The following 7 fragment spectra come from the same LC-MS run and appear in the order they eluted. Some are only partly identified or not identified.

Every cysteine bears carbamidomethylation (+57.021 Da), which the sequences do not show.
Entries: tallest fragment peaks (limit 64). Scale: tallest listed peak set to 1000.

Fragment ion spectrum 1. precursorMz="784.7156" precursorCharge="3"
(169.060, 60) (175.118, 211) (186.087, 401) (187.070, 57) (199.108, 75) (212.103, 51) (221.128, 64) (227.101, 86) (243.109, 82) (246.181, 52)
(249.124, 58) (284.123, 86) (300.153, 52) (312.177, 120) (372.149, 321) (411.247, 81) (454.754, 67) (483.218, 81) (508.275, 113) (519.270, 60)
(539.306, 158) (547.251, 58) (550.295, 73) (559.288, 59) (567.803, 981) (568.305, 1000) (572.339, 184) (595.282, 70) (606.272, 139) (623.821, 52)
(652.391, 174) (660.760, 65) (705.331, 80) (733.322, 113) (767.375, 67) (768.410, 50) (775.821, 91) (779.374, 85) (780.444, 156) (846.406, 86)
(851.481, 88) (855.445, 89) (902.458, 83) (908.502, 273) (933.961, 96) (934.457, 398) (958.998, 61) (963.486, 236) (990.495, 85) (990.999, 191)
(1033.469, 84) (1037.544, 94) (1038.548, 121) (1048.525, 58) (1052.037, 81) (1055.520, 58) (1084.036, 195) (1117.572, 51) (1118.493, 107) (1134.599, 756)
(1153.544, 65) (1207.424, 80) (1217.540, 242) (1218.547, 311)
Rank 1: NAGEIGEM[+15.9949]KDGVPEGAQLQVHR with an M+1 precursor
Reliability: 99%
Share of listed intensity explained: 74% | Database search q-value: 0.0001 | Stretches of unproven order: N1-A2, G6-G11
Peaks accounted for:
m/z 169.060: b2-NH3
m/z 175.118: y1
m/z 186.087: b2
m/z 187.070: GE internal
m/z 199.108: PE-CO internal
m/z 227.101: PE internal
m/z 243.109: b3
m/z 284.123: PEG internal
m/z 300.153: GEI internal
m/z 312.177: y2
m/z 372.149: b4
m/z 411.247: y3
m/z 454.754: y8++
m/z 483.218: PEGAQ internal
m/z 519.270: y9++
m/z 539.306: y4
m/z 559.288: y10-NH3++
m/z 567.803: y10++
m/z 568.305: y10++ 13C
m/z 652.391: y5
m/z 780.444: y6
m/z 851.481: y7
m/z 908.502: y8
m/z 933.961: y17++
m/z 934.457: y17++ 13C
m/z 990.495: y18++
m/z 990.999: y18++ 13C
m/z 1037.544: y9
m/z 1038.548: y9 13C
m/z 1117.572: y10-NH3
m/z 1118.493: b11
m/z 1134.599: y10
m/z 1153.544: b12-CH4SO
m/z 1217.540: b12
m/z 1218.547: b12 13C

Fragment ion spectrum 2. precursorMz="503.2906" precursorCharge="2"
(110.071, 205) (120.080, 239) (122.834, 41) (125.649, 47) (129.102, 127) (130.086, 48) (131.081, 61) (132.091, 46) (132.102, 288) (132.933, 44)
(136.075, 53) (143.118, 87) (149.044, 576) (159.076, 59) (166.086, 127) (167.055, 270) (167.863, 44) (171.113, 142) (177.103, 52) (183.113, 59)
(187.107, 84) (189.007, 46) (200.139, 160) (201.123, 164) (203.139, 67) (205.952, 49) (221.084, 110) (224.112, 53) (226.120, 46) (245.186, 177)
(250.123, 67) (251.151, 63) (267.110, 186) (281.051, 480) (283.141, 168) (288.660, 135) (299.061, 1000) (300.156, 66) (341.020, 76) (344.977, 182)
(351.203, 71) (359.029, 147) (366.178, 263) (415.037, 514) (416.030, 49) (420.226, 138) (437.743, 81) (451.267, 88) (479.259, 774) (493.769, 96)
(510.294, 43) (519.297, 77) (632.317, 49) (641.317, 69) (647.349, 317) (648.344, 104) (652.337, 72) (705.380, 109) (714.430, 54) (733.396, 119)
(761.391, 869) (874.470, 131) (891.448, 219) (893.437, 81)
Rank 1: HEVLPANLI
Reliability: 99%
Share of listed intensity explained: 37% | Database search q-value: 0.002 | Specificity: one end was not made by the enzyme | Stretches of unproven order: H1-E2
Peaks accounted for:
m/z 110.071: immonium H
m/z 132.102: y1
m/z 245.186: y2
m/z 267.110: b2
m/z 283.141: PAN internal
m/z 288.660: b5++
m/z 366.178: b3
m/z 437.743: b8++
m/z 451.267: a4
m/z 479.259: b4
m/z 510.294: y5-NH3
m/z 647.349: b6
m/z 733.396: a7
m/z 761.391: b7
m/z 874.470: b8

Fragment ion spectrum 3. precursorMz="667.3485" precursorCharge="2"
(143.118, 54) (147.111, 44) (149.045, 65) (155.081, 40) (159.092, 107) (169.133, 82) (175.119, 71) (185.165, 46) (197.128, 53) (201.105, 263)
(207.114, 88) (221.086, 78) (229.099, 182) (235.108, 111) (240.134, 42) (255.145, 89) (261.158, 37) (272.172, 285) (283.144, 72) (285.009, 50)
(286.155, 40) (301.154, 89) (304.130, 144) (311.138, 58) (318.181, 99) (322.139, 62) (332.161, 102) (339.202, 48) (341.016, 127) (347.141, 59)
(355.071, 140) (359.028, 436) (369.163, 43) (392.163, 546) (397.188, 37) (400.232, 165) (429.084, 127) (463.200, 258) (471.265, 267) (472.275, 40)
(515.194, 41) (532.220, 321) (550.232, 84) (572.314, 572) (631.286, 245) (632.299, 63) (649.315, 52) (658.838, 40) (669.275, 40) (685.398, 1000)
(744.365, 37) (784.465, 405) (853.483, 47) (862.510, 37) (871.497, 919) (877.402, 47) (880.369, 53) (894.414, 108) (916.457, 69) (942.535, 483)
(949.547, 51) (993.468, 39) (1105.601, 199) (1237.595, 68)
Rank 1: MPFSSLLGQTPR
Reliability: 65%
Peaks accounted for:
m/z 175.119: y1
m/z 201.105: a2
m/z 229.099: b2
m/z 255.145: y2-NH3
m/z 272.172: y2
m/z 304.130: FSS-H2O internal
m/z 322.139: FSS internal
m/z 332.161: PFS internal
m/z 463.200: b4
m/z 532.220: b5-H2O
m/z 550.232: b5
m/z 658.838: precursor-NH3++
m/z 784.465: y7
m/z 853.483: y8-H2O
m/z 871.497: y8
m/z 1105.601: y10

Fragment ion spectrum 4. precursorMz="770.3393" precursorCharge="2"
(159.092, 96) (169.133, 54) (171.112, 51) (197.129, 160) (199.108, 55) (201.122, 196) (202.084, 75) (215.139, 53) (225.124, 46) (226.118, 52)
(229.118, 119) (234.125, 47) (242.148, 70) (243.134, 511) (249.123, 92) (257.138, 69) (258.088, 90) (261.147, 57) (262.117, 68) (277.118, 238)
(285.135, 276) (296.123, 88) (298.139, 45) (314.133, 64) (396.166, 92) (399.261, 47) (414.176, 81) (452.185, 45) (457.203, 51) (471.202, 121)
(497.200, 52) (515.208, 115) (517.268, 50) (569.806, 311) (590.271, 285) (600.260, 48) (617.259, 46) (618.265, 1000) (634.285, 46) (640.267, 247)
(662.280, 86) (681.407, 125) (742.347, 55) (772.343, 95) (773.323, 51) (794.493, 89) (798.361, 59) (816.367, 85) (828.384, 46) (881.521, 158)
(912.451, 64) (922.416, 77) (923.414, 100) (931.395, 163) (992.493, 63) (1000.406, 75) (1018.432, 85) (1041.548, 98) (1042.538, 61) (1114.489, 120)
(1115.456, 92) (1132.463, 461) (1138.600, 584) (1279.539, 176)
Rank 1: HFEGFPTDSNFEL
Reliability: 99%
Share of listed intensity explained: 61% | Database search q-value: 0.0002 | Specificity: one end was not made by the enzyme | Stretches of unproven order: H1-F2, P6-T7, E12-L13
Peaks accounted for:
m/z 171.112: PT-CO internal
m/z 199.108: PT internal
m/z 202.084: SN internal
m/z 234.125: NF-CO internal
m/z 243.134: y2-H2O
m/z 249.123: FE-CO internal
m/z 257.138: a2
m/z 261.147: y2
m/z 262.117: NF internal
m/z 277.118: FE internal
m/z 285.135: b2
m/z 296.123: PTD-H2O internal
m/z 314.133: PTD internal
m/z 396.166: b3-H2O
m/z 414.176: b3
m/z 457.203: b8-H2O++
m/z 471.202: b4
m/z 515.208: PTDSN internal
m/z 590.271: a5
m/z 600.260: b5-H2O
m/z 618.265: b5
m/z 640.267: b11++
m/z 662.280: PTDSNF internal
m/z 798.361: b7-H2O
m/z 816.367: b7
m/z 922.416: y8
m/z 931.395: b8
m/z 1000.406: b9-H2O
m/z 1018.432: b9
m/z 1115.456: b10-NH3
m/z 1132.463: b10
m/z 1279.539: b11

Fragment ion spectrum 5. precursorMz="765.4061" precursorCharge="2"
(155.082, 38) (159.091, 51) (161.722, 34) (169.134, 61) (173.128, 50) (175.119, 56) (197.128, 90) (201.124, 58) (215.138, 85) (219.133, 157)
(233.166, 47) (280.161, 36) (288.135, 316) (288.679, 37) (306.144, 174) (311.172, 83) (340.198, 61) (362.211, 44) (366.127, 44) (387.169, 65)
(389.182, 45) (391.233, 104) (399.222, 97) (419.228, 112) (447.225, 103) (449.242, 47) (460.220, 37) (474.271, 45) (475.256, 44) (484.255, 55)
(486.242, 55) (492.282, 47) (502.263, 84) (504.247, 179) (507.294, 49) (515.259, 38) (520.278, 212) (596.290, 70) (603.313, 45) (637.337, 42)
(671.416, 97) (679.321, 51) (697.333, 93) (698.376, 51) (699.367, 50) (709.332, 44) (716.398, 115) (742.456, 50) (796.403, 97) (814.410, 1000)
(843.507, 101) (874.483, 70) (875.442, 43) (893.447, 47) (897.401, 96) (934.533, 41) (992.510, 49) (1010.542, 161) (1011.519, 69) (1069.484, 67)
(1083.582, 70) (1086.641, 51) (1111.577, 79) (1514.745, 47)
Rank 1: ASFITPVPGGVGPMTV
Reliability: 99%
Share of listed intensity explained: 61% | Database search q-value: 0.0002 | Specificity: one end was not made by the enzyme | Stretches of unproven order: A1-F3, P6-V7, P8-G10, P13-M14, T15-V16
Peaks accounted for:
m/z 155.082: PG internal
m/z 169.134: PV-CO internal
m/z 197.128: PV internal
m/z 201.124: y2-H2O
m/z 215.138: IT internal
m/z 219.133: y2
m/z 288.135: b3-H2O
m/z 306.144: b3
m/z 311.172: VPGG internal
m/z 387.169: GPMT internal
m/z 391.233: a4
m/z 419.228: b4
m/z 447.225: y4
m/z 449.242: SFIT internal
m/z 486.242: y5-H2O
m/z 492.282: a5
m/z 502.263: b5-H2O
m/z 504.247: y5
m/z 507.294: PVPGGV internal
m/z 520.278: b5
m/z 603.313: y6
m/z 716.398: b7
m/z 796.403: y9-H2O
m/z 814.410: y9
m/z 1083.582: b12
m/z 1111.577: y12

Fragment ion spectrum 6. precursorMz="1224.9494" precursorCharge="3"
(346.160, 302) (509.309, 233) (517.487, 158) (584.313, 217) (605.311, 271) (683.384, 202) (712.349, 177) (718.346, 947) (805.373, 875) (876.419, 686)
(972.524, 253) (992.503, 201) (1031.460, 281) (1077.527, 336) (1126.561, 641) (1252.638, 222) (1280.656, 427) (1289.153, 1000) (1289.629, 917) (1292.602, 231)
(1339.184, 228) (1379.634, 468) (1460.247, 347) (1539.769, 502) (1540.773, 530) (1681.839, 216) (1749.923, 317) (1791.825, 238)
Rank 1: LGPQLPGNFEQVCVPLIQSTISTDSIASPQGSSSR with an M+2 precursor
Reliability: 90%
Share of listed intensity explained: 48% | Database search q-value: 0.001 | Stretches of unproven order: L1-L5, P6-V12, C13-V14, P15-L16, I17-I21, T23-I26, P29-R35
Peaks accounted for:
m/z 509.309: b5
m/z 718.346: y7
m/z 805.373: y8
m/z 876.419: y9
m/z 1280.656: b12
m/z 1292.602: y13
m/z 1379.634: y14
m/z 1539.769: b14
m/z 1540.773: b14 13C
m/z 1749.923: b16
m/z 1791.825: y18-NH3

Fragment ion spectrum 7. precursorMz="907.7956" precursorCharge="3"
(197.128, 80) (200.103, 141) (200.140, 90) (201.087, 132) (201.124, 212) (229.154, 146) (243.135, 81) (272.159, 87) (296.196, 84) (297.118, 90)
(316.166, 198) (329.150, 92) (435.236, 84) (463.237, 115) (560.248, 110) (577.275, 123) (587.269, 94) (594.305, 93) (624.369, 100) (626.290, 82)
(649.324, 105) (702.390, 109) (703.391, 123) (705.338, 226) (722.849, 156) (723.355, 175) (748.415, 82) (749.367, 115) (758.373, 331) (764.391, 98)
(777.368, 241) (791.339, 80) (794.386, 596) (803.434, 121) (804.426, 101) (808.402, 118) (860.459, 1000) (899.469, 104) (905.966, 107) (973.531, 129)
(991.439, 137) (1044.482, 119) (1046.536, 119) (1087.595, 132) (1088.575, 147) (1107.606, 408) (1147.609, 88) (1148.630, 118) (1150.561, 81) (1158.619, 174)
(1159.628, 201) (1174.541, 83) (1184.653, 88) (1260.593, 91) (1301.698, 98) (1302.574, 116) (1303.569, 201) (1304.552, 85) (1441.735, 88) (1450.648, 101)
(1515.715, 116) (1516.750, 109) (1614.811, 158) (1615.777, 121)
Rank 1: SLAEDFAEQPIKDAVITVPAFFNQA
Reliability: 90%
Share of listed intensity explained: 37% | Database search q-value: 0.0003 | Specificity: one end was not made by the enzyme | Stretches of unproven order: S1-L2, E4-Q9, P10-D13, I16-V18, P19-A20, F21-A25
Peaks accounted for:
m/z 200.103: y2-H2O
m/z 201.087: y2-NH3
m/z 201.124: b2
m/z 272.159: b3
m/z 316.166: PAF internal
m/z 463.237: PAFF internal
m/z 577.275: PAFFN internal
m/z 624.369: PIKDAV internal
m/z 626.290: y5
m/z 705.338: PAFFNQ internal
m/z 722.849: b13++
m/z 723.355: b13++ 13C
m/z 749.367: b14-H2O++
m/z 758.373: b14++
m/z 777.368: y7-NH3
m/z 794.386: y7
m/z 905.966: b17-H2O++
m/z 991.439: b9
m/z 1515.715: b14
m/z 1614.811: b15

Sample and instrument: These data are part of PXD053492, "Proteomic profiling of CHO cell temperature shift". Source species: Cricetulus griseus. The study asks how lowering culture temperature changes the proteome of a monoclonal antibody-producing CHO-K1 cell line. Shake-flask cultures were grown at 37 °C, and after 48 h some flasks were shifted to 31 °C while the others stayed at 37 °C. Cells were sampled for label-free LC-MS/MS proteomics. Experimental condition: strain: CHO-K1 (monoclonal antibody producing); material: cells; medium: SFM-II; treatment: 37 °C (no shift). Peptides were generated by digestion with trypsin. Mass spectrometer: Orbitrap Eclipse. Fragmentation method: HCD.